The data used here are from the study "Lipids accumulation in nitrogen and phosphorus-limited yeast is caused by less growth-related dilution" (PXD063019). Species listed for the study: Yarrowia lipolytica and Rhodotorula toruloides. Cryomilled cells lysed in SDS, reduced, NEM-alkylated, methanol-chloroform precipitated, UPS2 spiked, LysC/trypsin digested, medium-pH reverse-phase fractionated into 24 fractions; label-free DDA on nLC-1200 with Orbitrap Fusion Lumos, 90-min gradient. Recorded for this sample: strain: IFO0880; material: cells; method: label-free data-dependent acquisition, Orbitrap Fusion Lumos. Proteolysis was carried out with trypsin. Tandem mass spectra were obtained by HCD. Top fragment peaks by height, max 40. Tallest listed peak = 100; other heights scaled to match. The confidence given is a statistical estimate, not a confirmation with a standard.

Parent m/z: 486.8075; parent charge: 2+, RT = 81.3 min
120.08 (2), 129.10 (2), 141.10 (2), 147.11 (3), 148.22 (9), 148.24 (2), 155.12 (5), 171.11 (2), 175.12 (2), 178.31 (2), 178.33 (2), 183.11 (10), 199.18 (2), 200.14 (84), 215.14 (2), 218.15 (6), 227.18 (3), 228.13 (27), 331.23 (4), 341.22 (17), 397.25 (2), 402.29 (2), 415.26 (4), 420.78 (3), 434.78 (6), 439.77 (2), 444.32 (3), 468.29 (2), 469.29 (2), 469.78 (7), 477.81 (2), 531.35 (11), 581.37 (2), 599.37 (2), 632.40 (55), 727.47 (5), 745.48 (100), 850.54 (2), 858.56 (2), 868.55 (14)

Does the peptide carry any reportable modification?
No, nothing to report.

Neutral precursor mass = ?
In daltons, 971.600, from (m/z − 1.00728) × 2.

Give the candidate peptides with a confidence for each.
NLLTSLLAK, near certain, 99%

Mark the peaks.
y1 = 147.11; y2 = 218.15; y3 = 331.23; y4 = 444.32; y5 = 531.35; y6 = 632.40; y7 = 745.48; y8 = 858.56; b2 = 228.13; b3 = 341.22; y1-H2O = 129.10; y7-H2O = 727.47; y8-H2O++ = 420.78; a2 = 200.14; precursor-H2O++ = 477.81; internal-LL-CO = 199.18; internal-LT = 215.14; internal-LL = 227.18; internal-LLTS = 415.26